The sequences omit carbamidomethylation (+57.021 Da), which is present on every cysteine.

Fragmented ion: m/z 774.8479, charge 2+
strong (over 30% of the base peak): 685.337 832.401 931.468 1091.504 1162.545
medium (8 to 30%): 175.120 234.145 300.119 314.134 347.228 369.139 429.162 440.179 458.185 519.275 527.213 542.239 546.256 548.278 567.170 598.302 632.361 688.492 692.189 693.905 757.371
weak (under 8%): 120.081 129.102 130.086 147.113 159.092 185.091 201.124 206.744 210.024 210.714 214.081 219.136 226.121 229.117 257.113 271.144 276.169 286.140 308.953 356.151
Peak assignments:
- y1 +R, 175.120
- y2 +T, 276.169
- y5 +NAS, 548.278
- y6 +H, 685.337
- y7 +F, 832.401
- y8 +V, 931.468
- y9 +C, 1091.504
- y9^2, 546.256
- y10 +A, 1162.545
- b2 +(+27.99)-GV, 185.091
- b3 +D, 300.119
- b5 +SA, 458.185
- b4-H2O, 369.139
- b5-H2O, 440.179
- F immonium, 120.081
Proposed peptide: (+27.99)-GVDSACVFHNASTR - very likely, 85%
Mods: formylation on the N-terminus
Chemical formula: C63H97N21O23S
Bonds covered: 10 of 13
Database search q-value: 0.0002

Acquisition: The origin of the sample is Chlamydomonas reinhardtii. Experimental condition: material: cells, membrane-enriched pellet; treatment: UV-B; time: 16 h; medium: High Salt Medium. The peptides come from proteins digested with trypsin. Data acquired on Q Exactive HF.